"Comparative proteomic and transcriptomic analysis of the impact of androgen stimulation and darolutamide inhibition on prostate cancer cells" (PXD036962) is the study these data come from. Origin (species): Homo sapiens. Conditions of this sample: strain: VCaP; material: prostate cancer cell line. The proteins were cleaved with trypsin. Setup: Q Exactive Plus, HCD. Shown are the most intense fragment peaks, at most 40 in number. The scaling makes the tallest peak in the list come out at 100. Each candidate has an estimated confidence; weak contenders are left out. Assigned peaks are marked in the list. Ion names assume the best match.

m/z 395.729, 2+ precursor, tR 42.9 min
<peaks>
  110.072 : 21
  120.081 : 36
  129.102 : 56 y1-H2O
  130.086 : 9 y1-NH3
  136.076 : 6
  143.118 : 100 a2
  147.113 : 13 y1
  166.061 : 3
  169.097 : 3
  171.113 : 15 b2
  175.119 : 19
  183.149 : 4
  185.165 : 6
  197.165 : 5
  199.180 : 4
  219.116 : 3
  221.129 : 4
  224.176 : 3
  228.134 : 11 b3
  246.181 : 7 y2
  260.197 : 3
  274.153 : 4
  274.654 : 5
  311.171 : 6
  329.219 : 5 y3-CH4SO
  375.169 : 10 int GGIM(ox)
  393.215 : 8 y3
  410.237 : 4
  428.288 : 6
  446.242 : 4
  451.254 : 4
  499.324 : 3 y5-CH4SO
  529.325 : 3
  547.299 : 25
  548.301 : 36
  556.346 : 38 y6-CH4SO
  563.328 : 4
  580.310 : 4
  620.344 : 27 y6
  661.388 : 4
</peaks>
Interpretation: GLGGIM(ox)VK, near certain, 99%
Formula: C34H63N9O10S
Calculated mass: 789.4419 Da
Order not shown by the fragments: G1-L2, G4-I5